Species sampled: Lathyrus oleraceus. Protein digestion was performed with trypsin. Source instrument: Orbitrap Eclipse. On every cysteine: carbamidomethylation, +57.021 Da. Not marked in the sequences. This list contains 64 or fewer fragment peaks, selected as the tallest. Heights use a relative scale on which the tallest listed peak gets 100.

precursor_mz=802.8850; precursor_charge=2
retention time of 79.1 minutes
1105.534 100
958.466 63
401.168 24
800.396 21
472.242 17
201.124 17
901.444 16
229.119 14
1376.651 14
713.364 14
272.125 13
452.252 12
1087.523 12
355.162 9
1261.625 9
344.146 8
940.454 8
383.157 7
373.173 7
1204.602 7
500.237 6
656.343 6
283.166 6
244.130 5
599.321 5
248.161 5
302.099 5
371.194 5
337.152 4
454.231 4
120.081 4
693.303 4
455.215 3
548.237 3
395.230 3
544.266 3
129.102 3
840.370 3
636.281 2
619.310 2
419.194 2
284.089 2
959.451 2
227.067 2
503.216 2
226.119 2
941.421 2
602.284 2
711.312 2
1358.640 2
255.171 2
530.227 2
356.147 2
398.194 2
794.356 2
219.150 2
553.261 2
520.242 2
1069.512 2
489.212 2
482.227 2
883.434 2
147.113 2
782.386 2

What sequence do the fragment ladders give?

The uncharged mass of the precursor at m/z 802.8850 (2+) is 1603.755 Da.

Here is the y series, read from the C-terminus and starting from water plus a proton (19.018):
y1 147.113: +128.095 = K
y2 248.161: +101.048 = T
y3 395.230: +147.069 = F
y4 452.252: +57.022 = G
y5 599.321: +147.069 = F
y6 656.343: +57.022 = G
y7 713.364: +57.021 = G
y8 800.396: +87.032 = S
y9 901.444: +101.048 = T
y10 958.466: +57.022 = G
y11 1105.534: +147.068 = F
y12 1204.602: +99.068 = V
y13 1261.625: +57.023 = G
y14 1376.651: +115.026 = D
The gap from the last y ion to the whole peptide (MH+) is 228.11, which corresponds to a gap that may be D + L/I, or E + V, or M + P (this step gives no order)

With a proton (1.007) as the starting point, the b ladder from the N-terminus reads:
b2 229.119: +228.112 = a gap that may be D + L/I, or E + V, or M + P (this step gives no order)
b3 344.146: +115.027 = D
b4 401.168: +57.022 = G
b5 500.237: +99.069 = V

Together the steps give <gap 228.112>DGVFGTSGGFGFTK, with each open stretch written as its mass.

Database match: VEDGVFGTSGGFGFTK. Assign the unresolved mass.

228.112 Da is VE, whose residues add up to 228.111.
Its calculated mass is 1603.752 Da, and the precursor gives 1603.755.

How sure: secure
Assignments: 120.081 -> imm F, 129.102 -> y1-18, 147.113 -> y1, 201.124 -> a2, 229.119 -> b2, 248.161 -> y2, 272.125 -> int(DGV), 284.089 -> int(EDG-18), 302.099 -> int(EDG), 344.146 -> b3, 373.173 -> a4, 383.157 -> b4-18, 395.230 -> y3, 401.168 -> b4, 419.194 -> int(DGVF), 452.252 -> y4, 472.242 -> a5, 482.227 -> b5-18, 500.237 -> b5, 544.266 -> y11-18^2+, 599.321 -> y5, 656.343 -> y6, 713.364 -> y7, 782.386 -> y8-18, 800.396 -> y8, 883.434 -> y9-18, 901.444 -> y9, 940.454 -> y10-18, 958.466 -> y10, 1087.523 -> y11-18, 1105.534 -> y11, 1204.602 -> y12, 1261.625 -> y13, 1358.640 -> y14-18, 1376.651 -> y14